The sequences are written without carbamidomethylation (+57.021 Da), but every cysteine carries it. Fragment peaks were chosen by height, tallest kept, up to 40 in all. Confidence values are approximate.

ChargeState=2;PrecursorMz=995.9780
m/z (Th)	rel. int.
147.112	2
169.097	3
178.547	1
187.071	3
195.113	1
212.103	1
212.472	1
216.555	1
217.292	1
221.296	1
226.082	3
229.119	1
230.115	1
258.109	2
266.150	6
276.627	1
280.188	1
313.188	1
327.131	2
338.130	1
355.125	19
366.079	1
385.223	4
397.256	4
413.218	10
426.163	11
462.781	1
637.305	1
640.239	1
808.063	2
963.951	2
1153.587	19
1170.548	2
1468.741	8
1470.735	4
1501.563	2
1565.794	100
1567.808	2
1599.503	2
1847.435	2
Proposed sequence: AN(-17.03)GEAPPAFPYWYFLHK
Certainty: tentative, 40%
Runners-up: none close
Observed mass: 1989.941 Da
Matched peaks: y1 147.112, internal AP 169.097, internal GE 187.071, internal PP 195.113, b3 226.082, internal GEA 258.109, internal APP 266.150, a4 327.131, b4 355.125, y3 397.256, internal PPAF 413.218, b5 426.163, y8 1153.587, y11 1468.741, y12 1565.794

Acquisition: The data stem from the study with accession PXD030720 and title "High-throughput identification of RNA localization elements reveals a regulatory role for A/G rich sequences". The analysed material came from Mus musculus. The sample: material: RNA pull-down eluate from differentiated neuronal cell lysate; extract: desthiobiotinylated RNA affinity purification. The digesting enzyme was trypsin. These spectra were measured on Q Exactive HF. Peaks come from MaxQuant's processed lists, in which most multiply charged fragments are given as 1+.